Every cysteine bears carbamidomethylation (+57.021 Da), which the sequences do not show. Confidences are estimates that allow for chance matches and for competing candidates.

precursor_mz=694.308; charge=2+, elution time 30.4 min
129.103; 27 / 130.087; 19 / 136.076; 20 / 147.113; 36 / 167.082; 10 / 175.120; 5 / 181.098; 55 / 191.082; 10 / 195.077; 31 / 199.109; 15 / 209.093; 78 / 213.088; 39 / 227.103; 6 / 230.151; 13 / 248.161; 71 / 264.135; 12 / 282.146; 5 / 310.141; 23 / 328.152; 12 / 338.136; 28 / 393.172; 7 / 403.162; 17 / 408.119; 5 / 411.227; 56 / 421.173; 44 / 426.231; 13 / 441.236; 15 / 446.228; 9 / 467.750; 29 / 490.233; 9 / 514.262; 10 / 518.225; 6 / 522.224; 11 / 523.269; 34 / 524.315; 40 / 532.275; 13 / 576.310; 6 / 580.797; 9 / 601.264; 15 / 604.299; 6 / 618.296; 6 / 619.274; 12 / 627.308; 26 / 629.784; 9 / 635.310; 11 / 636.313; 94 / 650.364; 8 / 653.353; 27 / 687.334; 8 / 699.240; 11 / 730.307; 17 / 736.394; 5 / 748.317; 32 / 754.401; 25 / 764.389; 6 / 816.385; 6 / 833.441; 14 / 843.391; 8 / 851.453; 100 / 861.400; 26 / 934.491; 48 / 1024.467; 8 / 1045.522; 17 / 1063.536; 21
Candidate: EPET(+79.97)PTELYTK
Confidence: 99%
Share of listed intensity explained: 54% | Bonds covered: 9 of 10 | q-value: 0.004 | Measured neutral mass: 1386.601 Da | Order not shown by the fragments: E3-T4
Peak labels: y1 (147.113), y2 (248.161), y3 (411.227), y4 (524.315), y5 (653.353), y6 (754.401), y7 (851.453), y7^2+ (426.231), y10^2+ (629.784), b2 (227.103), y1-18 (129.103), y1-17 (130.087), y2-18 (230.151), y6-18 (736.394), y7-18 (833.441), y8-98 (934.491), y8-98^2+ (467.750), y9-98 (1063.536), y9-98^2+ (532.275), y10-98^2+ (580.797), b2-18 (209.093), b3-18 (338.136), a2 (199.109), a3 (328.152), internal PET(+79.97) (408.119), internal PTEL (441.236), internal PTELY (604.299), imm Y (136.076)

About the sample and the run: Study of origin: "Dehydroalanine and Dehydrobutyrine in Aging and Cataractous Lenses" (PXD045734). Sample: Homo sapiens. The sample: material: lens fiber cells; extract: urea-insoluble fraction; lens region: outer nucleus. Enzyme used for proteolysis: trypsin. The instrument was Q Exactive, and the fragmentation method was HCD.